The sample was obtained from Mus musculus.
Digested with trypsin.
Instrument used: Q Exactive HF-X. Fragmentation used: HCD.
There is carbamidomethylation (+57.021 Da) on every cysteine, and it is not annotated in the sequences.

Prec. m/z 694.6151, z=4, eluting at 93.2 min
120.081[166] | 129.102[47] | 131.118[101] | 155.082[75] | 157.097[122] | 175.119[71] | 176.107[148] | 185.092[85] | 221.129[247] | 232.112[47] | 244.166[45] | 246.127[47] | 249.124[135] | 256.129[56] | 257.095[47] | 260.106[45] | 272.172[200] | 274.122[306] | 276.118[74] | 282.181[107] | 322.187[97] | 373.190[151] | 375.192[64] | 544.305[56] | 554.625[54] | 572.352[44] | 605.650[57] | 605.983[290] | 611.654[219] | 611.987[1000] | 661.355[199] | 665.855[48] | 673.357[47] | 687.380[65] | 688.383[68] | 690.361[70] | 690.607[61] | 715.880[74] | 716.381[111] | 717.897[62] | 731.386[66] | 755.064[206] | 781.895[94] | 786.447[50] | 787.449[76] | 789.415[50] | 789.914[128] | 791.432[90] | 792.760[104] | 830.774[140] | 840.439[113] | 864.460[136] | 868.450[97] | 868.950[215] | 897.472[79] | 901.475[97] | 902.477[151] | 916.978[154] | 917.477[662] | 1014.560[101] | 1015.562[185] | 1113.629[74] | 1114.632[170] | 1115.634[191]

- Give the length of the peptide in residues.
  25 amino acid residues.

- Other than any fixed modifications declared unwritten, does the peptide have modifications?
  No, there is none to report.

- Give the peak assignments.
  - 175.119: y_1 +R
- 322.187: y_2 +F
- 544.305: y_10++
- 661.355: y_12++ +SF
- 717.897: y_13++ +I
- 791.432: y_14++ +F
- 897.472: y_16++ +PD
- 731.386: y_19+++ +NRQ
- 755.064: y_20+++ +A
- 792.760: y_21+++ +L
- 830.774: y_22+++ +N
- 864.460: y_23+++ +T
- 185.092: b_2 +SP
- 840.439: y_15-NH3++
- 157.097: a_2
- 690.361: prec-NH3++++
- 120.081: imm F
- 690.607: prec-NH3++++ M+1

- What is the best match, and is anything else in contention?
  SPTNLANRQPDFISFGLVGGRPEFR
Confidence in the match: 99%
Probably mixed in: ICVLDVDLQGVR (2+, m/z 693.88): b_2 274.122, b_3 373.190, y_5 572.352, y_6 687.380, y_7 786.447, y_8 901.475, y_9 1014.560, y_10 1113.629